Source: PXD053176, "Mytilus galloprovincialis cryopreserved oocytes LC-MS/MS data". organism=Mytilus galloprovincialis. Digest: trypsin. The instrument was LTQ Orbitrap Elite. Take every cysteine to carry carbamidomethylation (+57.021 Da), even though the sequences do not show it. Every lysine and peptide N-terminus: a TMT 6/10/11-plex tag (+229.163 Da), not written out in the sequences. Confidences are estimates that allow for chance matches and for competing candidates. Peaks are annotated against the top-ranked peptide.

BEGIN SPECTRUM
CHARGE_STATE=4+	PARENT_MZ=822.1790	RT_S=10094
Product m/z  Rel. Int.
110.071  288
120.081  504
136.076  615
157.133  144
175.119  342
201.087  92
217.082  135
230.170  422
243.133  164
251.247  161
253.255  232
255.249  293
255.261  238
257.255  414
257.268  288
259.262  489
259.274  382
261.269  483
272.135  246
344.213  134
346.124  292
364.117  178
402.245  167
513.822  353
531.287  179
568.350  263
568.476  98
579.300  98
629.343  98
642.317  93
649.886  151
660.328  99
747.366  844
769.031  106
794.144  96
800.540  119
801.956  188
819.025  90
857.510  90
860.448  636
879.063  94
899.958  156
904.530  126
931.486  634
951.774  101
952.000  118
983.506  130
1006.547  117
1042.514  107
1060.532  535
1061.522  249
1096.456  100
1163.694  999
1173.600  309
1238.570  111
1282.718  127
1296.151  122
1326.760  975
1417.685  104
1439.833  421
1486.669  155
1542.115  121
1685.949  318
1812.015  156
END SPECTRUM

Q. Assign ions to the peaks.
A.
immonium H 110.071
immonium F 120.081
immonium Y 136.076
y1 175.119
int(EA) 201.087
int(SE) 217.082
cleaved tag 230.170
int(LE) 243.133
y2-NH3 272.135
b1 344.213
int(SEE) 346.124
int(TM[Oxidation]D) 364.117
y3 402.245
b5++ 513.822
y4 531.287
y5-H2O 642.317
y5 660.328
y6 747.366
b3 800.540
b9++ 801.956
y7 860.448
y8 931.486
b12++ 983.506
y9-H2O 1042.514
y9 1060.532
b6 1163.694
y10 1173.600
b7 1326.760
y12-H2O 1417.685
b8 1439.833
b10-H2O 1685.949

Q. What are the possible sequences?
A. NVKPEHYLYTM[Oxidation]DFLEAISEELNR - 0.99

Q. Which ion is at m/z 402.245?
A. That's y3 at m/z 402.245, in other words the last 3 residues (LNR), charge 1+.

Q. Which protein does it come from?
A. Isocitrate dehydrogenase [NADP] (I1VYX5), residues 422 to 444; it is shared, with other genes numbering 2.

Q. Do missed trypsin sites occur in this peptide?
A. Zero missed sites.

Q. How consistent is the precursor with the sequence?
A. Calc. m/z 822.1771, error +2.3 ppm.